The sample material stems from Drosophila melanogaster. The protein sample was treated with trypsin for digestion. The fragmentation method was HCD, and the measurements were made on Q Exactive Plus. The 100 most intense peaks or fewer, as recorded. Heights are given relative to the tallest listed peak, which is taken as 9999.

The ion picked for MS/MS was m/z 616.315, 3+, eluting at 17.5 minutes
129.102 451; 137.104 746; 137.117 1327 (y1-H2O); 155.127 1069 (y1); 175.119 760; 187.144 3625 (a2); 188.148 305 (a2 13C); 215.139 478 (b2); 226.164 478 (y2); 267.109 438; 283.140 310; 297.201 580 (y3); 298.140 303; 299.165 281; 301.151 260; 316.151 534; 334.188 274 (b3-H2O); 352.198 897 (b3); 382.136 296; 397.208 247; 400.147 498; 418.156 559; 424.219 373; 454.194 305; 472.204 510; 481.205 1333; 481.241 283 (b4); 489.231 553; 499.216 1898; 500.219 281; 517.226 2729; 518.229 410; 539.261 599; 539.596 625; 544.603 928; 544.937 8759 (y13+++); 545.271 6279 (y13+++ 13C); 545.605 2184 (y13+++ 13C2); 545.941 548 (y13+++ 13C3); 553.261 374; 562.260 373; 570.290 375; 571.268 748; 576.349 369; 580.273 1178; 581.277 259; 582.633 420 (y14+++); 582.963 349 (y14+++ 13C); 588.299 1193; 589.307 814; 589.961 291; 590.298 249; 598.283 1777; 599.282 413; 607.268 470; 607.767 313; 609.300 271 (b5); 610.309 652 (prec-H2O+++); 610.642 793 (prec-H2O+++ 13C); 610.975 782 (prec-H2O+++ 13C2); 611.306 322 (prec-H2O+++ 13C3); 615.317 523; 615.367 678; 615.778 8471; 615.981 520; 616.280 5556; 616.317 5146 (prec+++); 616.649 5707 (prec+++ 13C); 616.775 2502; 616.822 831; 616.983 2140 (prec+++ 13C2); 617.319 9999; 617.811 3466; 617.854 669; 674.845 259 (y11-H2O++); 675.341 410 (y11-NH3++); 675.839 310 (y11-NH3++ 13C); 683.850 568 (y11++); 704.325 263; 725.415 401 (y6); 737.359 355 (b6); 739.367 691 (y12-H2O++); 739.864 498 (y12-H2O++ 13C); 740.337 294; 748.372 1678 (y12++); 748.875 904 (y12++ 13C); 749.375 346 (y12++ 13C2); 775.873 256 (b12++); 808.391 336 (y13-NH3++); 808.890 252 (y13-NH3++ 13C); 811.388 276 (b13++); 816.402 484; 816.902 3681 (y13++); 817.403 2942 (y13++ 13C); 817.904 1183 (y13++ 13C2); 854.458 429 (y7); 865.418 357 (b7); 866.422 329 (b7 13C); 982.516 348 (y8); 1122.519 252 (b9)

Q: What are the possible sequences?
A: TIHEQQQQEK(+8.01)YEAAK(+8.01)
Confidence in the match: high